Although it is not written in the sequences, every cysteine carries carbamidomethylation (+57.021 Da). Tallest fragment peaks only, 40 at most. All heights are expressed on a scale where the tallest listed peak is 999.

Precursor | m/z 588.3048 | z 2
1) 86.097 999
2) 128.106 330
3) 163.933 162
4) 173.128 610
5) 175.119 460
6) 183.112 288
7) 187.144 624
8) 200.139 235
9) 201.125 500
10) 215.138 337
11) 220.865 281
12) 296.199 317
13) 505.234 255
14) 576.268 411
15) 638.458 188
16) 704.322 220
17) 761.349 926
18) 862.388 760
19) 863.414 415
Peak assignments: y1 +R at 175.119, y4 +QSD at 505.234, y5 +A at 576.268, y6 +Q at 704.322, y7 +G at 761.349, y8 +T at 862.388, b2 +VT at 201.125, b2-H2O at 183.112, b3-H2O at 296.199, a2 at 173.128, internal TI-CO at 187.144, internal TI at 215.138, Imm-L/I at 86.097
Ranking:
- VTITGQAQSDR [99%]
Molecular formula: C47H82N16O19 | Theoretical neutral mass: 1174.5942 Da | Bond coverage: 7 of 10 | Neutral mass: 1174.595 Da | Residues whose order the peaks leave open: V1-T2, Q8-D10

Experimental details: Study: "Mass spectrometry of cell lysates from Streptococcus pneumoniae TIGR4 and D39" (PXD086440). Species listed for the study: Streptococcus pneumoniae TIGR4 and Streptococcus pneumoniae D39. Protease: trypsin. Mass spectrometer used: Q Exactive HF.